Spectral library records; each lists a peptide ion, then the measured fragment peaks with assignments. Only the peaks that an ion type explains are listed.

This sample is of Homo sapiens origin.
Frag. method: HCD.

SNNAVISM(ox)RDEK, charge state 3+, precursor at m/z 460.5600
129.102 371 y1-H2O
130.087 177 y1-NH3
143.118 163 AV-CO internal
147.113 229 y1
158.092 237 NA-CO internal
171.113 104 AV internal
174.088 121 a2
184.072 164 b2-H2O
185.056 487 b2-NH3
186.087 328 NA internal
202.082 911 b2
229.094 110 NN internal
258.145 837 y2-H2O
276.156 865 y2
285.156 402 NAV internal
299.099 380 b3-NH3
316.125 146 b3
370.135 141 b4-NH3
387.161 119 b4
391.179 337 y3
415.722 320 y7-CH4SO++
438.714 100 y7-H2O++
447.721 999 y7++
465.258 215 y8-CH4SO++
497.255 534 y8++
500.776 133 y9-CH4SO++
506.206 132 SM(ox)RD internal
532.774 446 y9++
557.797 203 y10-CH4SO++
581.282 210 y10-NH3++
589.795 543 y10++
638.304 101 y11-NH3++
694.319 103 y5
717.352 570 y6-CH4SO
781.350 701 y6
830.436 443 y7-CH4SO
894.434 599 y7
993.505 140 y8
Confidence: near certain, 99%

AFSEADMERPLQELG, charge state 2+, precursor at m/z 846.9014
120.081 833 imm(F)
189.123 187 y2
191.118 999 a2
217.082 465 SE internal
219.113 526 b2
235.109 83 FS internal
258.108 156 QE internal
288.130 101 b3-H2O
306.144 395 b3
417.180 188 b4-H2O
468.243 151 PLQE internal
603.246 147 b6-H2O
656.364 172 y6
812.465 517 y7
941.503 332 y8
1037.434 583 b9
1072.537 475 y9
1187.577 718 y10
1247.572 126 b11
1248.573 151 b11 isotope
1258.609 622 y11
1474.692 529 y13
1504.689 134 b13
1505.681 177 b13 isotope
Confidence: near certain, 99%

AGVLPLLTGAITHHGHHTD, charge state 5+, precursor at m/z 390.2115
110.072 836 imm(H)
131.082 161 TG-CO internal
159.077 346 TG internal
183.150 411 LP-CO internal
187.145 430 LT-CO internal
195.088 166 HG internal
211.145 333 LP internal
215.139 210 LT internal
228.135 999 b3
230.115 227 TGA internal
235.093 230 y2
239.114 420 TH internal
275.125 214 HH internal
313.224 357 a4
341.219 630 b4
354.139 382 y3-H2O
372.152 389 y3
410.278 415 a5
420.679 172 y7++
438.272 899 b5
462.198 211 y8-H2O++
471.203 417 y8++
518.740 195 y9-H2O++
523.364 186 a6
527.746 278 y9++
548.224 154 y5-H2O
551.358 350 b6
554.258 213 y10-H2O++
563.263 249 y10++
566.233 244 y5
582.770 361 y11-H2O++
591.776 760 y11++
633.294 296 y12-H2O++
642.299 404 y12++
685.281 229 y6-H2O
689.837 135 y13-H2O++
703.293 457 y6
840.349 154 y7
941.400 189 y8
Confidence: near certain, 99%